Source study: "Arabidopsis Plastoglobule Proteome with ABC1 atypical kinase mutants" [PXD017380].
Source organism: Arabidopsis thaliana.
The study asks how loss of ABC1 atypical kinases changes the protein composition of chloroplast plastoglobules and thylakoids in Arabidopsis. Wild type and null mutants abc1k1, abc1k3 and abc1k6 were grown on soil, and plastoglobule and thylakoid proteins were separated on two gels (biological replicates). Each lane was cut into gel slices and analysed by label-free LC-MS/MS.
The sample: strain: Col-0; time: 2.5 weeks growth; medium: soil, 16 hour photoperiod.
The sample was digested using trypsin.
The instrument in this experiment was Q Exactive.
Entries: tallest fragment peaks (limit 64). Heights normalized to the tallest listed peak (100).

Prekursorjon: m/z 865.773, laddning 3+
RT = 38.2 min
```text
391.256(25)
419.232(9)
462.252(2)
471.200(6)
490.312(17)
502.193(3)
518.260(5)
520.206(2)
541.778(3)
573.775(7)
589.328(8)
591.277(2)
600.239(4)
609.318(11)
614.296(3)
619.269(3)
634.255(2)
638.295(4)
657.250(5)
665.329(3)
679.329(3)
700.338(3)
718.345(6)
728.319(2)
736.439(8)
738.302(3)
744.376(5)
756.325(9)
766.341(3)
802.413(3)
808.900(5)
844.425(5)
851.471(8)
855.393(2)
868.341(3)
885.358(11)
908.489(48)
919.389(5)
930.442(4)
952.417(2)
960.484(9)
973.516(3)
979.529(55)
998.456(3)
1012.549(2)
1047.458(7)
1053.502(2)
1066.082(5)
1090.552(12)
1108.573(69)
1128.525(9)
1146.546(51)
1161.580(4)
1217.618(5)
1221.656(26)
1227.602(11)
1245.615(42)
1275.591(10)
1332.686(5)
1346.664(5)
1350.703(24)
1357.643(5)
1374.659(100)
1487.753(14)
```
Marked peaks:
m/z 573.775: b11++
m/z 736.439: y6
m/z 744.376: b14++
m/z 808.900: b15++
m/z 851.471: y7
m/z 908.489: y8
m/z 930.442: b18++
m/z 960.484: b9
m/z 979.529: y9
m/z 1053.502: b20++
m/z 1090.552: y10-H2O
m/z 1108.573: y10
m/z 1146.546: b11
m/z 1217.618: a12
m/z 1221.656: y11
m/z 1227.602: b12-H2O
m/z 1245.615: b12
m/z 1332.686: y12-H2O
m/z 1346.664: a13
m/z 1350.703: y12
m/z 1357.643: b13-NH3
m/z 1374.659: b13
m/z 1487.753: b14
Hits:
1) VKVYPNGSDEGVEIEAGDFVVFPK (probable)
Mods: none | Monoisotopic mass: 2594.2904 Da | Share of listed intensity explained: 70% | Cleavages seen: 10 of 23 | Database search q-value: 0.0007 | Order not shown by the fragments: V1-D9, E10-G11, F19-V20, V21-K24